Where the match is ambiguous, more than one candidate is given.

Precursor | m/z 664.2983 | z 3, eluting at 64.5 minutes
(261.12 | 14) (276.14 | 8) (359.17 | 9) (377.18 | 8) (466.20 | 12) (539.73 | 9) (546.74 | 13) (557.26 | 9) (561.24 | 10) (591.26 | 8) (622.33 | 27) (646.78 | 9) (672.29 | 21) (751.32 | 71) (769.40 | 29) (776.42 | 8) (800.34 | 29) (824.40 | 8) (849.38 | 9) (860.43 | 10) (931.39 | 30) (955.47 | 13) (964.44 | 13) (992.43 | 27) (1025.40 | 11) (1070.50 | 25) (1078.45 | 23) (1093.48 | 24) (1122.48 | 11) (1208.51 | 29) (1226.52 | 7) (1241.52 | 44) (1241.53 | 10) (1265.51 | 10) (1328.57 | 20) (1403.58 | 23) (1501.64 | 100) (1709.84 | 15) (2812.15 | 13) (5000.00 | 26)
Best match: FQTIPYYFMQDHNMR 90%
Theoretical neutral mass: 1989.8866 Da | Error: -6.8 ppm | Bond coverage: 9 of 14 | Order not fixed by the main ion series: F1-Q2, P5-Y6, H12-R15
Fragment assignments: 1501.64 y11; 751.32 y11++; 1241.52 y9; 931.39 y7; 800.34 y6; 1078.45 y8; 672.29 y5; 261.12 internal-PY; 466.20 y7++; 557.26 y4; 849.38 y13-H2O++; 359.17 b3-H2O; 539.73 y8++; 276.14 b2; 377.18 b3

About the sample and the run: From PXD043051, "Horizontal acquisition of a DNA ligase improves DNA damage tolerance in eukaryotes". The sample originates from Adineta vaga. The sample: material: whole animal soluble protein extract. Protease used: trypsin. Spectra were acquired on timsTOF Pro.